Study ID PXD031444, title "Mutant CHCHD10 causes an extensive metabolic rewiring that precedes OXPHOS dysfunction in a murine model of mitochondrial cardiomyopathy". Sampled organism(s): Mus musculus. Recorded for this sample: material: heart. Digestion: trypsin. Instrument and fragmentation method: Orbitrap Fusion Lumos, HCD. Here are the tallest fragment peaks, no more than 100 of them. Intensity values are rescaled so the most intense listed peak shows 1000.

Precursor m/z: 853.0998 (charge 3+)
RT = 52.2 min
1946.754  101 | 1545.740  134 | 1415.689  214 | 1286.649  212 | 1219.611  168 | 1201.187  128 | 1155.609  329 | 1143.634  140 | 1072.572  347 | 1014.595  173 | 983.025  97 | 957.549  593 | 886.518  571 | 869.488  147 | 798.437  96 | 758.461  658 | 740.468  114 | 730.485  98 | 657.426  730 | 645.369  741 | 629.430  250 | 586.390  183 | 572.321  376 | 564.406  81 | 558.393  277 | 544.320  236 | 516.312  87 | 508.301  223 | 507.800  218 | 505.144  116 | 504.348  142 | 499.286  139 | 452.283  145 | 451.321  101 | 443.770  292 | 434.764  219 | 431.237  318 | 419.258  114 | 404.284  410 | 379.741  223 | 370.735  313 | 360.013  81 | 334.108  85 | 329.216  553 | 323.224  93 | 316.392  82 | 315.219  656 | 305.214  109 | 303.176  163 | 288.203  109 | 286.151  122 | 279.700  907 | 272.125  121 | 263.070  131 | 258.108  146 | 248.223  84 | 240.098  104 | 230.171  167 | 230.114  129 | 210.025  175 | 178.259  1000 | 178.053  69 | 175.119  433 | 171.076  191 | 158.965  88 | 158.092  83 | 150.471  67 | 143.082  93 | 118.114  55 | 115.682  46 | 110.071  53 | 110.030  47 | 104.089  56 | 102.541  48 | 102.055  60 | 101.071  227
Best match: (+304.21)-VM(+15.99)VATQQEMM(+15.99)DAQLTLQQR, favoured, 65% or (+304.21)-VMVATQQEM(+15.99)M(+15.99)DAQLTLQQR, outside chance, 30% or (+304.21)-VM(+15.99)VATQQEM(+15.99)MDAQLTLQQR, outside chance, 5%
From protein: NADH dehydrogenase [ubiquinone] 1 beta subcomplex subunit 7 (Ndufb7, Q9CR61)
Fragment assignments (top candidate):
y1 +R	175.119
y2 +Q	303.176
y3 +Q	431.237
y4 +L	544.320
y5 +T	645.369
y7 +QL	886.518
y8 +A	957.549
y9 +D	1072.572
y10 +M(+15.99)	1219.611
b1 +(+304.21)-V	404.284
y1-17	158.092
y2-17	286.151
y7-17	869.488
y10-64	1155.609
y11-64	1286.649
y12-64	1415.689
b3-64	586.390
b4-64	657.426
b7-64	1014.595
b8-64	1143.634
internal M(+15.99)DA	334.108
Q immonium	101.071
E immonium	102.055
tag ion	305.214